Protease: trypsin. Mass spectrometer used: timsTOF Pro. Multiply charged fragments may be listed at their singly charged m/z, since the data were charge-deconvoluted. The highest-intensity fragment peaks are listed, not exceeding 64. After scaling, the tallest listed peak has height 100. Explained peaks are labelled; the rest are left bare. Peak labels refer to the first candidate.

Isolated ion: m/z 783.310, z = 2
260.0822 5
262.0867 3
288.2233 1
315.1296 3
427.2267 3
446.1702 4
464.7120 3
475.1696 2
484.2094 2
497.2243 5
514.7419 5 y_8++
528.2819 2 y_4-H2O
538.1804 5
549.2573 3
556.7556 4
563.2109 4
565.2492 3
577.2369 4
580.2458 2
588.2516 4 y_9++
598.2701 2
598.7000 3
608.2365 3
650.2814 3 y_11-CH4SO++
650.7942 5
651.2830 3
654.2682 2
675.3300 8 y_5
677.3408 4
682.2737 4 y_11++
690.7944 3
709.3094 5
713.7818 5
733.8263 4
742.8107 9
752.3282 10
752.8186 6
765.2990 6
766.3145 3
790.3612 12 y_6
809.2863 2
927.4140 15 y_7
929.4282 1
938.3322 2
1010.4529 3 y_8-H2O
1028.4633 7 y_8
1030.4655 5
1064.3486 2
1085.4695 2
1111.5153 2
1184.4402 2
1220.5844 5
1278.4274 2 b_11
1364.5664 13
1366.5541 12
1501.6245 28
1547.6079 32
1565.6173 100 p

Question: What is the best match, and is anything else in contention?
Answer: SDGMM(+15.99)THDEEELR
Est. probability: 0.95
Other contenders: SDGM(+15.99)MTHDEEELR (0.05)
The site of the modification is ambiguous.

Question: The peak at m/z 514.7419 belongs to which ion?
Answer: Ion: y_8++. m/z: 514.7419. Corresponds to the last 8 residues (THDEEELR), charge 2+.